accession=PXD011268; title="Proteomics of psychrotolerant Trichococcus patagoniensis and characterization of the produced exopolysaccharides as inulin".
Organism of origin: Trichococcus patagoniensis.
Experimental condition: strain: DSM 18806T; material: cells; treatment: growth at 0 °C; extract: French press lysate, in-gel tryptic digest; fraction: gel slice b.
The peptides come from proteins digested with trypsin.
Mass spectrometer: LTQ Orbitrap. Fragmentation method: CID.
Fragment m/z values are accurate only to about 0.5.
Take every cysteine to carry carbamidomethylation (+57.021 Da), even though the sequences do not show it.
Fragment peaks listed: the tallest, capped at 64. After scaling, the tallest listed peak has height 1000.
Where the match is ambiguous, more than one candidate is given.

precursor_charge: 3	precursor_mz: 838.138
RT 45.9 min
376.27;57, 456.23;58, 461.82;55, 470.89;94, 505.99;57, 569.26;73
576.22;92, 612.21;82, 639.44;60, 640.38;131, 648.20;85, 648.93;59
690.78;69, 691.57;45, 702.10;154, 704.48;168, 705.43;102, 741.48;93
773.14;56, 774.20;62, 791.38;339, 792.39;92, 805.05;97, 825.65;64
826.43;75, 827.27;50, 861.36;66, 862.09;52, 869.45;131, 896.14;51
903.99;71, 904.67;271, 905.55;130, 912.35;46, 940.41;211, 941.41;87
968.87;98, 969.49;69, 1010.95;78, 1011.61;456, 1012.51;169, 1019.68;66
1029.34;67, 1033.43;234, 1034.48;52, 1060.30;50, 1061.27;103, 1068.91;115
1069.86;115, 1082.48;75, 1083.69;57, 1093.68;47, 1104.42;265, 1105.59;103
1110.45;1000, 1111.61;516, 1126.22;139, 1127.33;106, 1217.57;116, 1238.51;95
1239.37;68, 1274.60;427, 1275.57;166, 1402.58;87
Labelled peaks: y3 = 376.27 | y5 = 576.22 | y6 = 704.48 | y7 = 791.38 | y9 = 1033.43 | y10 = 1104.42 | y11 = 1217.57 | y12 = 1274.60 | y13 = 1402.58 | y13++ = 702.10 | y20++ = 1029.34 | b4 = 456.23 | b5 = 569.26 | b6 = 640.38 | b7 = 741.48 | b8 = 869.45 | b9 = 940.41 | b9++ = 470.89 | b10 = 1011.61 | b11 = 1110.45 | b12 = 1238.51 | b13++ = 648.20 | b16++ = 805.05 | b17++ = 861.36 | b19++ = 968.87 | b20++ = 1019.68 | b21++ = 1068.91 | b22++ = 1126.22 | b13-H2O++ = 639.44 | b18-H2O++ = 896.14 | y8 or b18++ = 904.67 | y7 isotope = 792.39 | b9 isotope = 941.41 | b10 isotope = 1012.51 | y9 isotope = 1034.48 | y10 isotope = 1105.59 | b11 isotope = 1111.61 | b12 isotope = 1239.37 | y12 isotope = 1275.57
Best match: RGIELATQAAVKGLAEISQTVNSR (99%)
Formula: C106H186N34O36; Calculated mass: 2511.3769 Da; Share of listed intensity explained: 79%; Cleavages seen: 19 of 23; Protein's organism: Trichococcus patagoniensis; Order not shown by the fragments: R1-E4, S23-R24